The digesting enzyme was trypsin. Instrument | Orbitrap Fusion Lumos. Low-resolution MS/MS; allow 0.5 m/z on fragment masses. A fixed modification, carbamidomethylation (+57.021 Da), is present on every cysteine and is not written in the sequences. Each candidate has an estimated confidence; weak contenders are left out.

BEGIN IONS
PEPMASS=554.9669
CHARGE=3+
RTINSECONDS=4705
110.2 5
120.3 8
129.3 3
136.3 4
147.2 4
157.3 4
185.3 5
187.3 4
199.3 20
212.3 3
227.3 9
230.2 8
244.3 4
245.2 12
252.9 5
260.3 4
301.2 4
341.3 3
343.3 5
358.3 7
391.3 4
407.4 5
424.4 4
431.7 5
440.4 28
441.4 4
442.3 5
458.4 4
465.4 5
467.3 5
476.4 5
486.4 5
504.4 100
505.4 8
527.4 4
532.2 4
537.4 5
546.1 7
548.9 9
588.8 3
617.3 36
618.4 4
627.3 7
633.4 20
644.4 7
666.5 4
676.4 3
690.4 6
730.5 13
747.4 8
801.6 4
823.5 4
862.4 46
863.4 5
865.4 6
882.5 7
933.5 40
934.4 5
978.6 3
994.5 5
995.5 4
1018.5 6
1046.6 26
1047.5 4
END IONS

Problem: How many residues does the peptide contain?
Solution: Peptide length = 15 residues.

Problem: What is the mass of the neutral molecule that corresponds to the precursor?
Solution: Multiplying (m/z − 1.00728) by 3 gives a neutral mass of 1661.879 Da.

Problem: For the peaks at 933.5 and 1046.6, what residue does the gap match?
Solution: Observed difference: 113.1. Matching residue: leucine or isoleucine (L/I). Residue mass: 113.1.

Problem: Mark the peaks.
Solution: y1+ +K at 147.2, y2+ +L at 260.3, y3+ +M(+15.99) at 407.4, y5+ +IP at 617.3, y6+ +L at 730.5, y7+ +A at 801.6, b3+ +RFS at 391.3, b5+ +LE at 633.4, b6+ +G at 690.4, b7+ +G at 747.4, b8+ +D at 862.4, b9+ +A at 933.5, b9++ at 467.3, b10+ +L at 1046.6, y4+ or b4+ at 504.4, precursor-H2O+++ at 548.9, imm. F at 120.3, y5+ M+1 at 618.4, b8+ M+1 at 863.4, b9+ M+1 at 934.4, b10+ M+1 at 1047.5

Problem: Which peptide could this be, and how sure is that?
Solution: RFSLEGGDALIPM(+15.99)LK, 99%